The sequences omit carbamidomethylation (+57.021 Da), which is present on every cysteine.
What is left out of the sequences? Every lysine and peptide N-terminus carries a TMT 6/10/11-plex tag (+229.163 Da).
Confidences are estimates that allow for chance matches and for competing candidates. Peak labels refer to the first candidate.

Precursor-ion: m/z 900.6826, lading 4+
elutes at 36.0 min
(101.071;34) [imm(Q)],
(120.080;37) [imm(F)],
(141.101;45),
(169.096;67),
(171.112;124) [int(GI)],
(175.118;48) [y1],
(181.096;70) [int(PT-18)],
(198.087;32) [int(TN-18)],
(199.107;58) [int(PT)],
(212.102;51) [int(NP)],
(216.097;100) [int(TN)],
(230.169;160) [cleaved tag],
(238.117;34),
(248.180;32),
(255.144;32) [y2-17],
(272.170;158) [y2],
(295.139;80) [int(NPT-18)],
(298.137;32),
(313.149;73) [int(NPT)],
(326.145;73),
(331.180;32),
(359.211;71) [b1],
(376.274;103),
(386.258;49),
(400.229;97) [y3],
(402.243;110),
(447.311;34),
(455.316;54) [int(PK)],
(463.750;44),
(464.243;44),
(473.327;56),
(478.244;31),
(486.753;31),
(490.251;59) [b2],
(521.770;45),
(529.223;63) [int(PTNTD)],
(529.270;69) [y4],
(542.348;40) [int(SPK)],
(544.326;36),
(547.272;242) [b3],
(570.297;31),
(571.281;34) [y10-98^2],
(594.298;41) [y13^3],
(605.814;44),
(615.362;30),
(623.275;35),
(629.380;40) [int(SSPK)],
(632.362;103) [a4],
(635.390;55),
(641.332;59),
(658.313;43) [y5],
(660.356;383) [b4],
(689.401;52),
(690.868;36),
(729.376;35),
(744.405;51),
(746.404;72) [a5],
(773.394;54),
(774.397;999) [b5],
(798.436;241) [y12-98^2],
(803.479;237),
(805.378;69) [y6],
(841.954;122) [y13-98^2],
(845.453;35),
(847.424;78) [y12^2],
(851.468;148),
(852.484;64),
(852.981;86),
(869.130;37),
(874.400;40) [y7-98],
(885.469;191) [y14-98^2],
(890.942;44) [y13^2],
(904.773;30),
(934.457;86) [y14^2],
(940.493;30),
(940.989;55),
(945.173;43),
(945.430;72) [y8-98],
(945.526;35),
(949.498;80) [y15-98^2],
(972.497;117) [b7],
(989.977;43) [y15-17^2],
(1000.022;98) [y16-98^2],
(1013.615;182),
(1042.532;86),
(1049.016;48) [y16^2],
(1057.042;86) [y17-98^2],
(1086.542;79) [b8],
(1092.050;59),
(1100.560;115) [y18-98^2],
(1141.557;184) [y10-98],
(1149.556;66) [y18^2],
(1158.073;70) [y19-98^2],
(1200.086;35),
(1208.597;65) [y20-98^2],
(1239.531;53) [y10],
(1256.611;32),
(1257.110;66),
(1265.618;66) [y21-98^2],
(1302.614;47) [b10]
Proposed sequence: EMGINPTNTDSNTQSSPKPVAS[+79.9663]FEEQPR
Assignment confidence: 99%
Lower-ranked matches: -
Mods: phosphorylation on S22
Bond coverage: 19 of 27
Protein match: Drebrin-like b isoform X4 (dbnlb, A0A8M2BEN5)
Residues: 298-325
Taxon: Danio rerio
Neutral mass: 3598.701 Da
Order not fixed by the main ion series: P6-T7, T9-D10, S11-N12, T13-Q14, P17-K18, P19-S22

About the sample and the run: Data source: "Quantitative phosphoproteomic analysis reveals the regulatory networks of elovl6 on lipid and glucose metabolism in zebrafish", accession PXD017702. The sample was prepared from Danio rerio. Cleaved with trypsin. MS/MS on Q Exactive Plus, fragmentation by HCD.